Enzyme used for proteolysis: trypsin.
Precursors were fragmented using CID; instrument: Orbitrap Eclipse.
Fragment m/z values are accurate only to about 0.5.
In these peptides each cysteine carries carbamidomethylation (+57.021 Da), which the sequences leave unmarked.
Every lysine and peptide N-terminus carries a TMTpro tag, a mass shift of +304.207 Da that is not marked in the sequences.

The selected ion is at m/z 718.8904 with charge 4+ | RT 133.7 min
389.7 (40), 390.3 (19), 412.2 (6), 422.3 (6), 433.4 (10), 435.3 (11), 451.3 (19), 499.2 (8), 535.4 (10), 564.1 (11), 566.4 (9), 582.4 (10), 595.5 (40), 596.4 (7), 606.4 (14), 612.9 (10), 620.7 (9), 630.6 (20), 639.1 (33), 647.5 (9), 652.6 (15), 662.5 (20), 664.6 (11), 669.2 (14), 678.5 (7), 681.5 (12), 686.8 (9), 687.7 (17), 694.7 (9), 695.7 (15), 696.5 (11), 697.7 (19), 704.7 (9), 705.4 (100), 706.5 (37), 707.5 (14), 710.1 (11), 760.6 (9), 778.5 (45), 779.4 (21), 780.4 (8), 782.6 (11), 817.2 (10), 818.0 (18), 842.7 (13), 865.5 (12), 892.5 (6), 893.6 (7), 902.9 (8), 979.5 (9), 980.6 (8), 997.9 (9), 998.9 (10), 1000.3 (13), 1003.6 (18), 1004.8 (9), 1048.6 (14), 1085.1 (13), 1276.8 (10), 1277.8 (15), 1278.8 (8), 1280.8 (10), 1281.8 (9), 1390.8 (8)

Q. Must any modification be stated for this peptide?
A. No, there is none to report.

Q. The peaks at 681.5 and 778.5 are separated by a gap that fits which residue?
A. The interval measures 97.0 and matches proline (P), residue mass 97.1.

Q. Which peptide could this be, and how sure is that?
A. ETAVPGPLGIEDISPNLSPDDK
Match confidence: 99%

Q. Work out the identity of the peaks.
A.
| m/z | ion |
|---|---|
| 705.4 | b4 |
| 778.5 | y4 |
| 595.5 | y8^2+ |
| 389.7 | y4^2+ |
| 706.5 | b4 iso1 |
| 639.1 | y9^2+ |
| 779.4 | y4 iso1 |
| 451.3 | y1 |
| 695.7 | y10^2+ |
| 606.4 | b3 |
| 842.7 | b14^2+ |
| 681.5 | y3 |
| 865.5 | y5 |
| 1276.8 | y9 |
| 433.4 | y5^2+ or y1-H2O |
| 535.4 | b2 |
| 566.4 | y2 |
| 902.9 | y14^2+ |
| 893.6 | y14-H2O^2+ |

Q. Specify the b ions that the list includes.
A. b2, b3, b4 and b14.

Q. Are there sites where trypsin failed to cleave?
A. The peptide contains none.

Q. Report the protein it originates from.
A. TP53-binding protein 1 (TP53BP1, Q12888), residues 1413 to 1434.